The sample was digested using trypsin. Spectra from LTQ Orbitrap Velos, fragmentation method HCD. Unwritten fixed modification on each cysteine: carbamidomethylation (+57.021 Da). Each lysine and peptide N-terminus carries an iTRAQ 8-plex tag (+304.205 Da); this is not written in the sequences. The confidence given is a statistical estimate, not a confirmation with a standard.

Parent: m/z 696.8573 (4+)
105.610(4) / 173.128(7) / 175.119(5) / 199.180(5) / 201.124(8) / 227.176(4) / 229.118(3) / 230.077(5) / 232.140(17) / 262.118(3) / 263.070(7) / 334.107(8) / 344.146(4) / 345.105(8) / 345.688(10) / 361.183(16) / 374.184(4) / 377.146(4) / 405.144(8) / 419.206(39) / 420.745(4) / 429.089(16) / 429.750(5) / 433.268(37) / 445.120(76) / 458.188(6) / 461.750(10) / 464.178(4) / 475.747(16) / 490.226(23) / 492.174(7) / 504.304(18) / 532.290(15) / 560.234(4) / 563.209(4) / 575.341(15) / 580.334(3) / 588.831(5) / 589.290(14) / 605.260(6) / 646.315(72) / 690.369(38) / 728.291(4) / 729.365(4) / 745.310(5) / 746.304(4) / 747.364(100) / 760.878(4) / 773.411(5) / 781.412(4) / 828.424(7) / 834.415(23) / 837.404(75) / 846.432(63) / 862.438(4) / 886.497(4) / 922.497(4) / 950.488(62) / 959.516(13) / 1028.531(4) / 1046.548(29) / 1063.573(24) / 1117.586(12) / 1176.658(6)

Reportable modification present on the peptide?
Yes. Modification entry: oxidation on M5.

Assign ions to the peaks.
175.119 y1 +R; 232.140 y2 +G; 361.183 y3 +E; 490.226 y4 +E; 589.290 y5 +V; 646.315 y6 +G; 747.364 y7 +T; 374.184 y7^2; 846.432 y8 +V; 959.516 y9 +I; 1046.548 y10 +S; 1117.586 y11 +A; 433.268 b1 +Q; 504.304 b2 +A; 575.341 b3 +A; 690.369 b4 +D; 837.404 b5 +M(ox); 950.488 b6 +I; 1063.573 b7 +L; 1176.658 b8 +L; 828.424 y8-18; 1028.531 y10-18; 773.411 b5-64; 886.497 b6-64; 922.497 a6; 173.128 internal SI-28; 199.180 internal IL-28; 201.124 internal SI; 227.176 internal IL; 229.118 internal LD; 230.077 internal DN; 262.118 internal NF; 263.070 internal DM(ox); 334.107 internal ADM(ox); 344.146 internal LDD; 345.105 internal DDN; 377.146 internal DNF; 405.144 internal AADM(ox); 458.188 internal LDDN; 492.174 internal DDNF

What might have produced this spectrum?
QAADM(ox)ILLDDNFASIVTGVEEGR
Confidence: 99%

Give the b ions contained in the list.
b1, b2, b3, b4, b5, b6, b7 and b8.

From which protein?
Sodium/potassium-transporting ATPase subunit alpha-1 (Atp1a1, P06685, Rattus norvegicus), residues 744 to 766; it is shared, with other genes numbering 4.